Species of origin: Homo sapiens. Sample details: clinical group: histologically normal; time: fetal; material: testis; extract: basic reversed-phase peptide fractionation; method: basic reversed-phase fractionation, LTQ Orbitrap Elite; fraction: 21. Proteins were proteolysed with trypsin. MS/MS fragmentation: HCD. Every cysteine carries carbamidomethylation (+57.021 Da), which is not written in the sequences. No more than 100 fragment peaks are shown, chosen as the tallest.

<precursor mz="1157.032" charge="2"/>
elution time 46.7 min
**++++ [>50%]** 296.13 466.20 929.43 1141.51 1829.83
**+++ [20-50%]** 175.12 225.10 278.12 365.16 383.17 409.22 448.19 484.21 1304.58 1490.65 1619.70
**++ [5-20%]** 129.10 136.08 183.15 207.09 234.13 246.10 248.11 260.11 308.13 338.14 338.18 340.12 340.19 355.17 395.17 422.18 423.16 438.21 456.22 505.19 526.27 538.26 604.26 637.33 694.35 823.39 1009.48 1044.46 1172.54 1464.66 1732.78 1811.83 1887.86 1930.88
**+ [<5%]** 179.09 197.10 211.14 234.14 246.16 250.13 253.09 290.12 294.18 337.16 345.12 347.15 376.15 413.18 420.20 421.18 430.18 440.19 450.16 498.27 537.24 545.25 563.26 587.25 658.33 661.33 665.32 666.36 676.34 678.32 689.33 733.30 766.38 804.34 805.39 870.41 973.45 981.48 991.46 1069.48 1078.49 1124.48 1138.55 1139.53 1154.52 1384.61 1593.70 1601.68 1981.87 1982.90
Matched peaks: 136.08 imm(Y), 175.12 y1, 183.15 int(PI-CO), 197.10 int(SH-CO), 207.09 int(SH-H2O), 211.14 int(PI), 225.10 int(SH), 278.12 b3-H2O, 296.13 b3, 338.18 y2, 340.19 int(PIE), 355.17 a4, 365.16 b4-H2O, 376.15 int(YPD), 383.17 b4, 409.22 y3, 413.18 int(SHST), 456.22 a5, 466.20 b5-H2O, 484.21 b5, 505.19 int(PDYE), 526.27 int(PIEW), 538.26 y4, 563.26 b6-H2O, 604.26 int(PDYEV), 637.33 y5, 666.36 a7, 676.34 b7-H2O, 689.33 int(PIEWY), 694.35 b7, 733.30 int(PDYEVE), 766.38 y6, 805.39 b8-H2O, 823.39 b8, 929.43 y7, 981.48 a9, 991.46 b9-H2O, 1009.48 b9, 1044.46 y8, 1069.48 y17-NH3++, 1124.48 y9-NH3, 1141.51 y9, 1154.52 b10-H2O, 1172.54 b10, 1304.58 y10, 1384.61 b12, 1490.65 y11, 1601.68 y12-H2O, 1619.70 y12, 1732.78 y13, 1811.83 y14-H2O, 1829.83 y14, 1930.88 y15
Match: ASHSTPIEWYPDYEVEAYR - 99%
Modifications: none; Chemical formula: C106H145N25O34; Calculated mass: 2312.0386 Da; Intensity explained: 78%; Neutral mass: 2312.049 Da